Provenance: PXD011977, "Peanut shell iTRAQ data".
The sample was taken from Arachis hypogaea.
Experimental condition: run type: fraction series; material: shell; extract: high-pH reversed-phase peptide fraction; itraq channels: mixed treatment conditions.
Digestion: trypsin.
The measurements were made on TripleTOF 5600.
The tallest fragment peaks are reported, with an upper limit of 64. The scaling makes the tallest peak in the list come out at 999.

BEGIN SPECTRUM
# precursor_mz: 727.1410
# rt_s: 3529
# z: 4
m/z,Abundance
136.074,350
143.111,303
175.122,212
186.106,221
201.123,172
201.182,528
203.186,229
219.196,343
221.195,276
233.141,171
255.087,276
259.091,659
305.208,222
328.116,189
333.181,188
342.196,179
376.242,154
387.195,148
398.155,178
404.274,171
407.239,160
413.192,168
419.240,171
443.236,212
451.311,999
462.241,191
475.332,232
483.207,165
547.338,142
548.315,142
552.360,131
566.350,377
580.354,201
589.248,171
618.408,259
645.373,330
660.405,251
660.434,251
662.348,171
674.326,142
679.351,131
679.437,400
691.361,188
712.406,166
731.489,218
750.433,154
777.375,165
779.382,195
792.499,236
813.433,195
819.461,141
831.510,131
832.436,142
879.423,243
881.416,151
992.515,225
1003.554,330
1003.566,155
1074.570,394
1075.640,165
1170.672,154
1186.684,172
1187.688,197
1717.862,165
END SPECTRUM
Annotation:
y1: 451.311
y3: 679.437
y2: 566.350
imm(Y): 136.074
b3: 660.434
y4: 792.499
b9: 1187.688
b7: 1003.566
b9-NH3: 1170.672
b2: 547.338
Putative IDs:
1. (+304.21)-ELIASNAALTFGEYSEILLDK(+304.21), probability 90%
Modifications: an iTRAQ 8-plex tag on the N-terminus and an iTRAQ 8-plex tag on K21 | Molecular formula: C118[13C]14H213N29[15N]2O41 | Mass error: -20.5 ppm | Explained intensity: 22% | Bond coverage: 8 of 20 | Source protein: Fe2OG dioxygenase domain-containing protein (Ahy_B03g067461, A0A445A6Z1) | Location: 379-399 | Precursor neutral mass: 2904.535 Da | Stretches of unproven order: E1-L2, A4-A7, A8-L9, T10-I17